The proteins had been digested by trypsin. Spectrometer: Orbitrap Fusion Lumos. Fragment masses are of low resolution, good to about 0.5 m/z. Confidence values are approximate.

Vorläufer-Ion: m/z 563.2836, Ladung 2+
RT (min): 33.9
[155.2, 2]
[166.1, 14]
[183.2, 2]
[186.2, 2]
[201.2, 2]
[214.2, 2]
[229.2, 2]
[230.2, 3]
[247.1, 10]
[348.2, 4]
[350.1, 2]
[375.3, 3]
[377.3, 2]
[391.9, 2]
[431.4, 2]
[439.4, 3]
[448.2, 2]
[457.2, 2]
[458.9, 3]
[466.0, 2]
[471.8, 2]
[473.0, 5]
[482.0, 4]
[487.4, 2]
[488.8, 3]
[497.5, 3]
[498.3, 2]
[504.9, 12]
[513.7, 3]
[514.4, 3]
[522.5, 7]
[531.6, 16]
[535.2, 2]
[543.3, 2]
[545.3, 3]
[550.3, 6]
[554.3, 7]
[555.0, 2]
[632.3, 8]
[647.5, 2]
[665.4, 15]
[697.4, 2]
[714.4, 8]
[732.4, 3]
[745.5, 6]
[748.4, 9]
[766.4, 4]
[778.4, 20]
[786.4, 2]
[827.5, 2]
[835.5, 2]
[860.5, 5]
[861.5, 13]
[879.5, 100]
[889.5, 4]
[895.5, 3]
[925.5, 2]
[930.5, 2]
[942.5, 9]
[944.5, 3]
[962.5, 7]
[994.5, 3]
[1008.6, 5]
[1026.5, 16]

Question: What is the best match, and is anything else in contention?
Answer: VM[Oxidation]TLDRFDL - 99%

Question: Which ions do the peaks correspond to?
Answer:
879.5  y7
778.4  y6
1026.5  y8
665.4  y5
861.5  b7-H2O or y7-H2O
504.9  y8-H2O(2+)
247.1  y2 or b2
714.4  b6-H2O
554.3  parent-H2O(2+)
550.3  y4
1008.6  y8-H2O
348.2  b3
994.5  b8
732.4  b6

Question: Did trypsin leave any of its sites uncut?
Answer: 1, on the C-terminal side of R6.

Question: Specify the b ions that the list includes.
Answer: b3, b6 and b8.

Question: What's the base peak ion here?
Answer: That peak, m/z 879.5, is y7: the last 7 residues (TLDRFDL), charge 1+.